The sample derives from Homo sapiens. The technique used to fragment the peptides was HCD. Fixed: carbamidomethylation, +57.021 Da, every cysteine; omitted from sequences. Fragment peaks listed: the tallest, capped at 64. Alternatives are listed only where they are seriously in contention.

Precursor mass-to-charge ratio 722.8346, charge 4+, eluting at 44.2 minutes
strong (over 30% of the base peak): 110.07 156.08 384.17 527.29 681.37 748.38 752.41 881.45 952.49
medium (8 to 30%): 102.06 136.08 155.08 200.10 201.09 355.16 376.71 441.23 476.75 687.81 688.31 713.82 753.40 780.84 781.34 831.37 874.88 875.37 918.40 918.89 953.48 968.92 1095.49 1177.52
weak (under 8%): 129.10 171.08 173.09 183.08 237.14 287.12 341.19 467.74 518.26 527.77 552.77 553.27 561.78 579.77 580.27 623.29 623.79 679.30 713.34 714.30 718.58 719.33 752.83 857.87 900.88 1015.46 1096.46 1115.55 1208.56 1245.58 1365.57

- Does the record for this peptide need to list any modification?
  No.

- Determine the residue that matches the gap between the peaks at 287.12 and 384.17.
  The spacing comes out at 97.05. That corresponds to proline (P), residue mass 97.05.

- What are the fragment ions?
  102.06 Imm-E | 110.07 Imm-H | 155.08 int PG | 156.08 y1 | 173.09 int AT | 183.08 int AE-H2O | 201.09 int AE | 287.12 y2 | 341.19 b7++ | 355.16 int AEPG | 376.71 b8++ | 384.17 y3 | 441.23 b9++ | 467.74 b10-H2O++ | 476.75 b10++ | 518.26 b11-H2O++ | 527.29 b5 | 561.78 b12-H2O++ | 579.77 y11++ | 580.27 y11++ M+1 | 623.29 y12++ | 623.79 y12++ M+1 | 681.37 b7 | 687.81 y13++ | 688.31 y13++ M+1 | 718.58 precursor-NH3++++ | 748.38 y7 | 752.41 b8 | 780.84 y15++ | 781.34 y15++ M+1 | 831.37 y16++ | 874.88 y17++ | 875.37 y17++ M+1 | 881.45 b9 | 918.40 y18++ | 918.89 y18++ M+1 | 952.49 b10 | 968.92 y19++ | 1245.58 y12

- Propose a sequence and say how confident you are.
  * ARVAEPGAEATSSTGEESGSEHPPAVPMH (prob. 99%)

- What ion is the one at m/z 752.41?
  Ion b8 is the peak at m/z 752.41: the first 8 residues (ARVAEPGA), charge 1+.